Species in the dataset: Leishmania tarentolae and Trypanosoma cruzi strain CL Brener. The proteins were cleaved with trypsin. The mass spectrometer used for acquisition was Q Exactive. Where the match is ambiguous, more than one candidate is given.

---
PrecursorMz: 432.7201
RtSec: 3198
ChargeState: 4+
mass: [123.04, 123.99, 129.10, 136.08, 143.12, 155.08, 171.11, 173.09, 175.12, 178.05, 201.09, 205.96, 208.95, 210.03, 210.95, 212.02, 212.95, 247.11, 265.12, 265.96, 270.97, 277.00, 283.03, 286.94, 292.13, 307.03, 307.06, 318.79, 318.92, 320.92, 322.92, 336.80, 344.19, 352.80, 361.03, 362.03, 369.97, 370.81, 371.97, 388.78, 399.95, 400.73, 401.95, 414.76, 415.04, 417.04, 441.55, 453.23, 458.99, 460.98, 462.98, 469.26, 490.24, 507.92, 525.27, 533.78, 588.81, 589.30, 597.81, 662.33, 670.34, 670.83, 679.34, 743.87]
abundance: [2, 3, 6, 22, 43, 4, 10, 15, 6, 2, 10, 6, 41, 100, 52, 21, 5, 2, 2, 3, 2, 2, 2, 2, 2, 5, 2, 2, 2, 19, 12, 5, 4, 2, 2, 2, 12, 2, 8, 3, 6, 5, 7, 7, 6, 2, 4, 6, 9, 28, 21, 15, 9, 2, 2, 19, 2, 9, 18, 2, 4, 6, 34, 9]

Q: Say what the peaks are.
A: 136.08 immonium Y; 143.12 a2; 171.11 b2; 175.12 y1; 344.19 y5^2+; 400.73 y6^2+; 453.23 y10^3+; 469.26 y7^2+; 525.27 y8-17^2+; 533.78 y8^2+; 588.81 y9-18^2+; 589.30 y9-17^2+; 597.81 y9^2+; 670.34 y5-17; 670.83 y10-17^2+; 679.34 y10^2+; 743.87 y11^2+

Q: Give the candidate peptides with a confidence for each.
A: GLAEYQEHINQNRR (confident, 99%)

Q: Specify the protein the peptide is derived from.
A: Eukaryotic translation initiation factor 3 subunit a (Tc00.1047053508919.140, Q4DL69, Trypanosoma cruzi), residues 600 to 613 (other genes whose proteins hold it: 1).

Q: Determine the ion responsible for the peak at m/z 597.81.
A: The peak at m/z 597.81 is y9^2+: the last 9 residues (QEHINQNRR), charge 2+.

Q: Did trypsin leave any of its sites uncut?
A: 1; cleavage was missed after R13.